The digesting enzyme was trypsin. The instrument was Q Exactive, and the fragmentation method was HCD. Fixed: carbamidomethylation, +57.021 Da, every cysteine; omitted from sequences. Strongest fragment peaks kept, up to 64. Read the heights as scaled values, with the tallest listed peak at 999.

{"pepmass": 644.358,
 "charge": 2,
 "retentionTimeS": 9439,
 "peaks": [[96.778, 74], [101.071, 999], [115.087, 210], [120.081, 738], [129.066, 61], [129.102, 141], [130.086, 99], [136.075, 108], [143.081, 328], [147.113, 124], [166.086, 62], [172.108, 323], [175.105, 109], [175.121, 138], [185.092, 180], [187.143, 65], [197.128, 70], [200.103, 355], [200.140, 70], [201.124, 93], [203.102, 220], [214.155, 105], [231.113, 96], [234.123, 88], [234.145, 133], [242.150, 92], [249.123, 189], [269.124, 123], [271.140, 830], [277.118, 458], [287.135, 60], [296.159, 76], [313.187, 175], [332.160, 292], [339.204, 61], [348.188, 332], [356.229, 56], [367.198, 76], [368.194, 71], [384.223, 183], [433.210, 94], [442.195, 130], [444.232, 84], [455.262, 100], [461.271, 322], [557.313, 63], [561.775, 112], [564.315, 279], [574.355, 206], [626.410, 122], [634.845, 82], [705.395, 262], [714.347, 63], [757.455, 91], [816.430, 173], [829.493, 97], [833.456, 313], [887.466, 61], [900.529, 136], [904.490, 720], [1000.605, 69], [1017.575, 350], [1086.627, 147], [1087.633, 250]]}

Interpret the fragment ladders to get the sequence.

A neutral mass of 1286.701 Da follows from the precursor at m/z 644.358 with charge 2+.

In the y series, reading runs from the C-terminus and begins at water plus a proton (19.018):
y1 147.113: +128.095 = K
y2 234.145: +87.032 = S
y3 348.188: +114.043 = N
y4 461.271: +113.083 = L/I
y5 574.355: +113.084 = L/I
y6 705.395: +131.040 = M
y7 833.456: +128.061 = Q
y8 904.490: +71.034 = A
y9 1017.575: +113.085 = L/I
How far from the last y ion to MH+? 270.13 = a mass that would fit N + R

From a start of one proton (1.007), the b ions read from the N-terminal end:
b2 143.081: +142.074 = perhaps A + A
b3 271.140: +128.059 = Q
b4 384.223: +113.083 = L/I
b5 455.262: +71.039 = A

So far the sequence reads <142.074>QLAQMLLNSK, with masses in place of the unread parts. I and L are not distinguished.

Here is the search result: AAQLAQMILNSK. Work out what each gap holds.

142.074 Da is AA, whose residues add up to 142.074.
Total: 1286.702 Da calculated, 1286.701 Da from the precursor.

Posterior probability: 0.99
Marked peaks: imm Q (101.071), b3 (271.140), y8 (904.490), internal-AQ (200.103), y9 (1017.575), y3 (348.188), b2 (143.081), internal-AQ-CO (172.108), y4 (461.271), y7 (833.456), y10-H2O^2 (564.315), y6 (705.395), a2 (115.087), y5 (574.355), b4 (384.223), internal-AQL (313.187), y7-NH3 (816.430), y1-H2O (129.102), y2 (234.145), y1 (147.113), internal-QL-CO (214.155), b5 (455.262), y1-NH3 (130.086), internal-QL (242.150), y8-NH3^2 (444.232), b4-NH3 (367.198), y8-NH3 (887.466), a4 (356.229)